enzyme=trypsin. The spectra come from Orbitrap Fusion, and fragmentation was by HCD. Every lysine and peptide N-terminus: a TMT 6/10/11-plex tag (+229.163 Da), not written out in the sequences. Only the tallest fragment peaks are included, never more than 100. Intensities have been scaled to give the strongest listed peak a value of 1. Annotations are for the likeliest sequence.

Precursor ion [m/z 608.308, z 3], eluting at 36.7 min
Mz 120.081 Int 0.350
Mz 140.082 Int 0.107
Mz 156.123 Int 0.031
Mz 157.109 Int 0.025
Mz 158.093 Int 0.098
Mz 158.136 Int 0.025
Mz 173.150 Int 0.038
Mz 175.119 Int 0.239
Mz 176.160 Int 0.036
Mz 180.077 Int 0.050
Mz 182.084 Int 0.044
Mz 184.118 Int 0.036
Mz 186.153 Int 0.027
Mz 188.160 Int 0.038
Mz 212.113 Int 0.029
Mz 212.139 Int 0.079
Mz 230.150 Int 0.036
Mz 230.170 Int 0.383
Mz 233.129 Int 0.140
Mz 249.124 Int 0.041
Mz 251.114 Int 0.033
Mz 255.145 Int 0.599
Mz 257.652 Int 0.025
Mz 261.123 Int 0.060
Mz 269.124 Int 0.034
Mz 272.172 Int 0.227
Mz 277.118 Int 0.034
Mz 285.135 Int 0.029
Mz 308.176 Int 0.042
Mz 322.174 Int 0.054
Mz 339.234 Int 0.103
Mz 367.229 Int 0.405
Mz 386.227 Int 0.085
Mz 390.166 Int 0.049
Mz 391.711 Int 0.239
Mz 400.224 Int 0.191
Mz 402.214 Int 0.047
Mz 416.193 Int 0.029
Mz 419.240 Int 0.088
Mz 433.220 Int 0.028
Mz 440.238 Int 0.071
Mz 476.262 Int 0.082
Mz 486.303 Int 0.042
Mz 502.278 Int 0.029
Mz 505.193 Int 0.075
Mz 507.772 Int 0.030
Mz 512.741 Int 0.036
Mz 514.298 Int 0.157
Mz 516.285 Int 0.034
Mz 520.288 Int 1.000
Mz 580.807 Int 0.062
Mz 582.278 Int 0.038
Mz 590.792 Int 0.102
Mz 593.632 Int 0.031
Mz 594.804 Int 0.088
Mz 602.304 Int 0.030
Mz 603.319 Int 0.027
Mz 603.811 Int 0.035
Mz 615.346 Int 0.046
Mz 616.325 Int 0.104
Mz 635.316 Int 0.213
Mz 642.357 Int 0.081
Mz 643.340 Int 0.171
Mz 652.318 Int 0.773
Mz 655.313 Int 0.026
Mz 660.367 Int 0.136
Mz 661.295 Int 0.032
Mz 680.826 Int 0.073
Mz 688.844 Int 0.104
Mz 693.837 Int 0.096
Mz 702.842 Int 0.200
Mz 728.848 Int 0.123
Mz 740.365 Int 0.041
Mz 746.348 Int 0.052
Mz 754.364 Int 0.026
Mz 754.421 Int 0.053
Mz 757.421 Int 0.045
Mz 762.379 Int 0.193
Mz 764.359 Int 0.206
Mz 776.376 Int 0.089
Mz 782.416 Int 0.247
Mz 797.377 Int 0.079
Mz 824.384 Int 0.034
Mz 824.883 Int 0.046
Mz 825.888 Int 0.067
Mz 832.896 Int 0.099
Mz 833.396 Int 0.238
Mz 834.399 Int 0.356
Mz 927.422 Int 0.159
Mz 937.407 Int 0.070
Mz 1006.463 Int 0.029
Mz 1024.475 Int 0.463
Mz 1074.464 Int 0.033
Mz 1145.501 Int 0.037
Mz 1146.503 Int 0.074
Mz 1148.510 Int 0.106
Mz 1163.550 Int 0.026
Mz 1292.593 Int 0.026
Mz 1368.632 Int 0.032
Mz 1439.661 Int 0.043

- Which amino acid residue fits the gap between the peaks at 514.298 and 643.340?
  The spacing comes out at 129.042. That corresponds to glutamate (E), residue mass 129.043.

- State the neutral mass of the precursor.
  From (m/z − 1.00728) × 3 we get 1821.902 Da.

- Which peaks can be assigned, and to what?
  y1+ 175.119; y2+ 272.172; y3+ 419.240; y4+ 520.288; y5+ 635.316; y6+ 764.359; y7+ 927.422; y8+ 1024.475; y8++ 512.741; y9++ 590.792; y10++ 655.313; y11++ 728.848; b1+ 367.229; b1++ 184.118; b2+ 514.298; b2++ 257.652; b3+ 643.340; b3++ 322.174; b4++ 400.224; b7++ 594.804; b8++ 652.318; b9++ 702.842; b10++ 776.376; y1-H2O+ 157.109; y1-NH3+ 158.093; y2-NH3+ 255.145; y3-NH3+ 402.214; y4-H2O+ 502.278; y6-H2O+ 746.348; y8-H2O+ 1006.463; y9-NH3+ 1163.550; y9-NH3++ 582.278; y10-NH3+ 1292.593; y11-NH3+ 1439.661; b4-NH3+ 782.416; b4-NH3++ 391.711; b5-NH3++ 440.238; b9-H2O++ 693.837; a1+ 339.234; a2+ 486.303; a3+ 615.346; p-H2O+++ 602.304; internal PY-CO 233.129; internal TF 249.124; internal PY 261.123; internal FE 277.118; internal PYE 390.166; internal FER 433.220; internal PYED 505.193; immonium F 120.081; tag ion 230.170

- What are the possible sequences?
  - HFERPYEDTFPR	0.99

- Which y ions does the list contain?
  y1, y2, y3, y4, y5, y6, y7, y8, y9, y10 and y11.

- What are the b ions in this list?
  b1, b2, b3, b4, b7, b8, b9 and b10.